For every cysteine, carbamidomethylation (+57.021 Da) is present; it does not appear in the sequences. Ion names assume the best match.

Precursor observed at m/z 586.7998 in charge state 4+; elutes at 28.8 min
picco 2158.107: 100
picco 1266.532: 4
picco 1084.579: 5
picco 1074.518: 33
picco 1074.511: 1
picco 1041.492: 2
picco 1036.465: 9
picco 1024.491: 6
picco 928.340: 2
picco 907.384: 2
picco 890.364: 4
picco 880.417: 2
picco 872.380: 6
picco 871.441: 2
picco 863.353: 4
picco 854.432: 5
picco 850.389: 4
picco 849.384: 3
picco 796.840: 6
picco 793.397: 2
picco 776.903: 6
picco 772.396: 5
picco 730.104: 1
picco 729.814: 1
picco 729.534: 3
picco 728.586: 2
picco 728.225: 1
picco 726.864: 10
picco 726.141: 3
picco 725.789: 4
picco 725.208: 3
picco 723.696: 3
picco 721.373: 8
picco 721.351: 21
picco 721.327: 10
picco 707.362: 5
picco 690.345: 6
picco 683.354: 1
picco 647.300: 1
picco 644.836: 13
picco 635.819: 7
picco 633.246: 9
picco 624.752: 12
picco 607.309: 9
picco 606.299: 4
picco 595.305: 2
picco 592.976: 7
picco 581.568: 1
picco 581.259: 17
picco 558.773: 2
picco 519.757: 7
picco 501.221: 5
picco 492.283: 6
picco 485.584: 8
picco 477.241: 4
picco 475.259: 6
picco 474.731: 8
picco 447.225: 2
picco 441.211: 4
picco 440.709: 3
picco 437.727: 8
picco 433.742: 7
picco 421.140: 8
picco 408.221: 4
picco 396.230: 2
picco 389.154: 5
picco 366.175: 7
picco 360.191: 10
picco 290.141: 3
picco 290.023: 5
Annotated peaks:
793.397  y(6)
880.417  y(7) +S
440.709  y(7)^2
1074.518  y(9) +PP
644.836  y(11)^2 +TL
2158.107  y(18)
447.225  b(8)^2
635.819  b(11)^2 +YTL
854.432  b(15)^2
519.757  b(9)-H2O^2
Plausible peptides:
#1 GQ[+0.9840]PREPQVYTLPPSREEMTK (25%)
#2 GQPREPQ[+0.9840]VYTLPPSREEMTK (20%)
Measured neutral mass: 2343.170 Da

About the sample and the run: Protein digestion was performed with trypsin. Analysis was carried out on Q Exactive.